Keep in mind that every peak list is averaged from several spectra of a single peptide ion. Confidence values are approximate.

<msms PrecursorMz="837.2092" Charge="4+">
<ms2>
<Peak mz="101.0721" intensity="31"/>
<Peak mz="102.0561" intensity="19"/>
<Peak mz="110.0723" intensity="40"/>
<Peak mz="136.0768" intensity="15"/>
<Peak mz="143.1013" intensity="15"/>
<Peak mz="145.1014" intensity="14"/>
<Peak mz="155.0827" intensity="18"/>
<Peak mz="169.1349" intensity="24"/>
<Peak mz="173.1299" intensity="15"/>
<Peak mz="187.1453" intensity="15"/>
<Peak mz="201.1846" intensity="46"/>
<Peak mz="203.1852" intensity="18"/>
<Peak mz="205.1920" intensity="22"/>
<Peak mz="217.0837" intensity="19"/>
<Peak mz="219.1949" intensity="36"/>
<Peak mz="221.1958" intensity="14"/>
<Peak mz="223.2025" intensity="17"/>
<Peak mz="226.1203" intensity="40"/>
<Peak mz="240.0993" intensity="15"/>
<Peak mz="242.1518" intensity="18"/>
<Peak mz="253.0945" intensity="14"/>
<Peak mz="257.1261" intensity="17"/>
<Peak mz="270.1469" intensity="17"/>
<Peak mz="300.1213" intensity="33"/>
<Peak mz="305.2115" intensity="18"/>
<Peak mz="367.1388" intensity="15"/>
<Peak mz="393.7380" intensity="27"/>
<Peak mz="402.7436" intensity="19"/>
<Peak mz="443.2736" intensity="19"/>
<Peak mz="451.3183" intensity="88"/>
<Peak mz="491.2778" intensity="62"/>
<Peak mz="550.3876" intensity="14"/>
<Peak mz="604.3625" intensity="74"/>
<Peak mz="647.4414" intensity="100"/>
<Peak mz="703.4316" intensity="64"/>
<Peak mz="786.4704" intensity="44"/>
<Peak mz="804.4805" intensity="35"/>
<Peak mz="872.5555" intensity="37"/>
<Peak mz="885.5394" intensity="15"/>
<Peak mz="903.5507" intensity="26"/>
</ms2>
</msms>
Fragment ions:
m/z 451.3183: y1 +K[iTRAQ8plex]
m/z 550.3876: y2 +V
m/z 647.4414: y3 +P
m/z 872.5555: y5 +PQ
m/z 491.2778: b2 +[iTRAQ8plex]-GE
m/z 604.3625: b3 +L
m/z 703.4316: b4 +V
m/z 804.4805: b5 +T
m/z 903.5507: b6 +V
m/z 786.4704: b5-H2O
m/z 885.5394: b6-H2O
m/z 217.0837: SE internal
m/z 226.1203: PQ internal
m/z 242.1518: LQ internal
m/z 253.0945: HD internal
m/z 257.1261: QQ internal
m/z 367.1388: NHD internal
m/z 101.0721: imm(Q)
m/z 102.0561: imm(E)
m/z 110.0723: imm(H)
m/z 136.0768: imm(Y)
m/z 305.2115: tag ion
Sequences that fit:
- [iTRAQ8plex]-GELVTVSETLQQILENHDYPQPVK[iTRAQ8plex] [90%]
Molecular formula: C135[13C]14H241N37[15N]2O47
Intensity explained: 68%
Bonds covered: 9 of 23
Protein's organism: Escherichia coli
Residues the ladder does not order: G1-E2, S7-Y19, P20-Q21

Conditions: The biological source of the sample is Escherichia coli. Fragmentation type: HCD.